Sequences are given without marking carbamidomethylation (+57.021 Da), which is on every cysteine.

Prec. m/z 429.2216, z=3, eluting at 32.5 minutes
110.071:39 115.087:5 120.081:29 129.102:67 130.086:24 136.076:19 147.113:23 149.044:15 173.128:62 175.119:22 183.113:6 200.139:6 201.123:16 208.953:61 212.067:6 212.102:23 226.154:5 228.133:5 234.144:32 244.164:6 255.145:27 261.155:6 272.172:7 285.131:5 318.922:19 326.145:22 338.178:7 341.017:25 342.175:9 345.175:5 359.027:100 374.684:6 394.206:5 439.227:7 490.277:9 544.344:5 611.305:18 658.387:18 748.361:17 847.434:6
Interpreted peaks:
- y1-H2O, 129.102
- imm. H, 110.071
- y2, 234.144
- imm. F, 120.081
- y1-NH3, 130.086
- y1, 147.113
- b2, 212.102
- b3, 326.145
- y5, 611.305
- y6, 748.361
- int. NNL, 342.175
- b4, 439.227
- b6++, 338.178
- y6++, 374.684
- y7, 847.434
- y3-H2O, 345.175
Call: PNNLVHFTESK
Confidence in the match: 99%
Modifications: none | Chemical formula: C57H88N16O18 | Theoretical neutral mass: 1284.6463 Da | Bond coverage: 7 of 10 | Protein match: E3 ubiquitin-protein ligase UBR4 (UBR4, Q5T4S7) | Taxon: Homo sapiens | Neutral mass: 1284.643 Da

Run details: The biological material was derived from Homo sapiens. Digestion: trypsin. Ions fragmented via HCD.